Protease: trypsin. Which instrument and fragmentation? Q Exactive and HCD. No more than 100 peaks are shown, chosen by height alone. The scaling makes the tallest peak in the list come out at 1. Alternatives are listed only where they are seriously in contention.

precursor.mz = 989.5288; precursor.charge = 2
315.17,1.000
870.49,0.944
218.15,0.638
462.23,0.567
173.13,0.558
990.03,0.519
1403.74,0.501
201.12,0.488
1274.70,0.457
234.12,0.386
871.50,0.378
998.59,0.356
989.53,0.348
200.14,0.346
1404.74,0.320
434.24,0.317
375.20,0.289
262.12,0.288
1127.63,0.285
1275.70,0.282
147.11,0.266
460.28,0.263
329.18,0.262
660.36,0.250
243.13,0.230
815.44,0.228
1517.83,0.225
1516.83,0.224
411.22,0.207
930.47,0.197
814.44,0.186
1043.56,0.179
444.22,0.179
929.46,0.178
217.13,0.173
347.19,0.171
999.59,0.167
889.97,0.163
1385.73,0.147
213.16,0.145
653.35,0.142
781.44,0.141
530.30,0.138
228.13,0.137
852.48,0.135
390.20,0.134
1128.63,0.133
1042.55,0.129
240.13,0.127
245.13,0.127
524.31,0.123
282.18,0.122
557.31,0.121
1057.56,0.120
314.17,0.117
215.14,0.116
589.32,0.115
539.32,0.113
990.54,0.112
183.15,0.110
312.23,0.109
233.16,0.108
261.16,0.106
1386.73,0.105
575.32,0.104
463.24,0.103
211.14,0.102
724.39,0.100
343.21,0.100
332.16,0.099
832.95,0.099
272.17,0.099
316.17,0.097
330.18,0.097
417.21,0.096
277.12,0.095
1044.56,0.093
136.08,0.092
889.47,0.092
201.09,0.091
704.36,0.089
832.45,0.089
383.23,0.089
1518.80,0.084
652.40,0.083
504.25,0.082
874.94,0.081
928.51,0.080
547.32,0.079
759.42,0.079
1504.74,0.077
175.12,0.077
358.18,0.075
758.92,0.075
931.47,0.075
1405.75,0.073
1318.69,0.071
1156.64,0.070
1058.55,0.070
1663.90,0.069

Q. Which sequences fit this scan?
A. SLNFLEFEKPIAELEAK (prob. 0.99)

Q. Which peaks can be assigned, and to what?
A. y1 147.11; y2 218.15; y3 347.19; y4 460.28; y5 589.32; y6 660.36; y8 870.49; y9 998.59; y10 1127.63; y11 1274.70; y12 1403.74; y13 1516.83; y13^2 758.92; y14 1663.90; y14^2 832.45; y15^2 889.47; b2 201.12; b3 315.17; b4 462.23; b5 575.32; b6 704.36; y2-H2O 200.14; y3-H2O 329.18; y8-H2O 852.48; y12-H2O 1385.73; b4-H2O 444.22; b5-H2O 557.31; a2 173.13; a4 434.24; a5 547.32; precursor^2 989.53; int. PI-CO 183.15; int. AE 201.09; int. PI 211.14; int. LE-CO 215.14; int. LN 228.13; int. FL-CO 233.16; int. NF-CO 234.12; int. LE 243.13; int. FL 261.16; int. NF 262.12; int. EF 277.12; int. PIA 282.18; int. IAE 314.17; int. LNF 375.20; int. FLE 390.20; int. PIAE 411.22; int. NFLE 504.25; int. PIAEL 524.31; int. PIAELE 653.35; b3+i 316.17; y3-H2O+i 330.18; b4+i 463.24; y13^2+i 759.42; y14^2+i 832.95; y8+i 871.50; y15^2+i 889.97; precursor^2+i 990.03; precursor^2+2i 990.54; y9+i 999.59; y10+i 1128.63; y11+i 1275.70; y12-H2O+i 1386.73; y12+i 1404.74; y12+2i 1405.75; y13+i 1517.83

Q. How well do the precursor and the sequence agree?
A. The error is -1.4 ppm relative to the theoretical m/z of 989.5302.